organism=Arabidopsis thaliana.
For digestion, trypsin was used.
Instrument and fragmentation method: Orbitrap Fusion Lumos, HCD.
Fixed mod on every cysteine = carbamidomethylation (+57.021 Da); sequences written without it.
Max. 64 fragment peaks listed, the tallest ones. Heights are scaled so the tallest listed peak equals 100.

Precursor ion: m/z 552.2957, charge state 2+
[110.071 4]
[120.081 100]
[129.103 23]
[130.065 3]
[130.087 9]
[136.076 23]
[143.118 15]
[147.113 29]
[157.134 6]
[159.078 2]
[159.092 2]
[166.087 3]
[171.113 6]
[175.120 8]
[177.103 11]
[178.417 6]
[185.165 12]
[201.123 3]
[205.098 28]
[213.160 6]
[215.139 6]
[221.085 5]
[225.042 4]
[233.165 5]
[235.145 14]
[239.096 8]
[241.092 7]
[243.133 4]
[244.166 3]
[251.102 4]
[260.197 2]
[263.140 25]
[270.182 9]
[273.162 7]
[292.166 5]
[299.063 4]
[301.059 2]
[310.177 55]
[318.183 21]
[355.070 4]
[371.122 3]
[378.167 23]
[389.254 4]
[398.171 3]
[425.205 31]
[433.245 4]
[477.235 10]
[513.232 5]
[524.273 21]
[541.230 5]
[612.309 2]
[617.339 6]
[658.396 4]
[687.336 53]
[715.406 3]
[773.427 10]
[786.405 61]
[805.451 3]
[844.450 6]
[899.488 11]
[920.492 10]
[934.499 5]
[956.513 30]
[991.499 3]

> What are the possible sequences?
1. FGIVYVDYK	very high, 99%

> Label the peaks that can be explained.
immonium F (120.081), y1-H2O (129.103), y1-NH3 (130.087), immonium Y (136.076), internal-GI-CO (143.118), y1 (147.113), internal-GI (171.113), a2 (177.103), internal-IV-CO (185.165), b2 (205.098), internal-IV (213.160), internal-VY-CO (235.145), internal-VY (263.140), internal-GIV (270.182), y2-H2O (292.166), y2 (310.177), b3 (318.183), internal-YVD (378.167), y3 (425.205), internal-GIVY (433.245), internal-VYVD (477.235), y4 (524.273), internal-YVDY (541.230), y5 (687.336), y6 (786.405), y7 (899.488), y8 (956.513)

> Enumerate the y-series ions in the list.
y1, y2, y3, y4, y5, y6, y7 and y8.